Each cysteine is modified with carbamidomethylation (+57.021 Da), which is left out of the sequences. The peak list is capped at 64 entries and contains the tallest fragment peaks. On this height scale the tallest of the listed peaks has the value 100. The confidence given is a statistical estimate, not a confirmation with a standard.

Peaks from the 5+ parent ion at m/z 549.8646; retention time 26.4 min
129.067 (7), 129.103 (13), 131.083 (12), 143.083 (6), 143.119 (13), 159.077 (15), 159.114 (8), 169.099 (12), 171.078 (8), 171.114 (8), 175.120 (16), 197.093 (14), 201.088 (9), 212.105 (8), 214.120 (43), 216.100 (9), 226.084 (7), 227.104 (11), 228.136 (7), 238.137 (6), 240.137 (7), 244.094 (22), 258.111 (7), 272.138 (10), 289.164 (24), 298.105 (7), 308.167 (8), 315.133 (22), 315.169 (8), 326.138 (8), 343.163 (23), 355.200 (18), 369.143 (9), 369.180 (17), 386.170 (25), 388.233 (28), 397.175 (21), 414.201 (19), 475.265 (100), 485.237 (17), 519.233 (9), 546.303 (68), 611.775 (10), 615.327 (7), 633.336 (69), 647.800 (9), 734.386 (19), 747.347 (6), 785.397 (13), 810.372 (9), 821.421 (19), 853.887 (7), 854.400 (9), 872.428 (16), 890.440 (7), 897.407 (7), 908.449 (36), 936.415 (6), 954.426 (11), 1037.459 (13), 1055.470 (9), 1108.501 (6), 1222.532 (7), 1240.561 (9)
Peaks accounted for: 175.120 = y1, 289.164 = y2, 388.233 = y3, 475.265 = y4, 238.137 = y4 2+, 546.303 = y5, 633.336 = y6, 734.386 = y7, 821.421 = y8, 908.449 = y9, 214.120 = b2, 343.163 = b3, 414.201 = b4, 485.237 = b5, 647.800 = b12 2+, 272.138 = y2-NH3, 615.327 = y6-H2O, 308.167 = y6-H2O 2+, 890.440 = y9-H2O, 197.093 = b2-NH3, 326.138 = b3-NH3, 397.175 = b4-NH3, 853.887 = b18-H2O 2+, 315.169 = a3, 129.067 = internal AG, 131.083 = internal GT-CO, 143.083 = internal AA, 143.119 = internal GI-CO, 159.077 = internal GT, 169.099 = internal AP, 171.114 = internal GI, 201.088 = internal EA, 216.100 = internal NE-CO, 226.084 = internal NE-H2O, 227.104 = internal PE, 228.136 = internal GGI, 240.137 = internal AAP, 244.094 = internal NE, 315.133 = internal NEA, 355.200 = internal PEK, 369.180 = internal EAAP, 386.170 = internal NEAA
Likeliest peptide: VNEAAPEKPQDDSGTAGGISSTSASVNR (0.99)
Modifications: none
Formula: C110H181N35O47
Precursor error: +0.6 ppm
Share of listed intensity explained: 80%
Cleavages seen: 14 of 27
Order taken from the database: V1-N2, P6-D12, S13-I19

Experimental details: Proteolytic enzyme: trypsin. Fragmentation: HCD; instrument: Orbitrap Exploris 480.